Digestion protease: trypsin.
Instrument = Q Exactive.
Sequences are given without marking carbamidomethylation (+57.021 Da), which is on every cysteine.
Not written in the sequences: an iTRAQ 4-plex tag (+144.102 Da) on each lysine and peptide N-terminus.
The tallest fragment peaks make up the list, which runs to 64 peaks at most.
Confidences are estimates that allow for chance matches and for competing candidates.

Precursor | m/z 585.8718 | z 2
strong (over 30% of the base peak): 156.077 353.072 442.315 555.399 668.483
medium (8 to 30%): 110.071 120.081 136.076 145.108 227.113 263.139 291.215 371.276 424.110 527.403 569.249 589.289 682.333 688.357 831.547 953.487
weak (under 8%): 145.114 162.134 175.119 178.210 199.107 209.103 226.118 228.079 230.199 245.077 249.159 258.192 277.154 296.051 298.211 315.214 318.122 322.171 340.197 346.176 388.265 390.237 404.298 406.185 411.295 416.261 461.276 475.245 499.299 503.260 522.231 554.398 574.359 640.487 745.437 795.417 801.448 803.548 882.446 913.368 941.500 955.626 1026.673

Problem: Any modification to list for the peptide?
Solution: No reportable modification.

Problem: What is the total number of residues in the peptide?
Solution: Residues: 9.

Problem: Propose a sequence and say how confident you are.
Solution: LLALIYLAH
Confidence in the match: 0.99

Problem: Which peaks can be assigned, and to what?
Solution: 110.071 [immonium H], 136.076 [immonium Y], 145.108 [intact tag], 156.077 [y1], 209.103 [y2-H2O], 227.113 [y2], 230.199 [a1], 249.159 [internal IY-CO], 258.192 [b1], 277.154 [internal IY], 298.211 [internal LAL], 340.197 [y3], 371.276 [b2], 390.237 [internal LIY], 411.295 [internal LALI], 442.315 [b3], 461.276 [internal ALIY], 503.260 [y4], 527.403 [a4], 555.399 [b4], 640.487 [a5], 668.483 [b5], 803.548 [a6], 831.547 [b6]

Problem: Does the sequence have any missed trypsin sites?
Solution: No, none.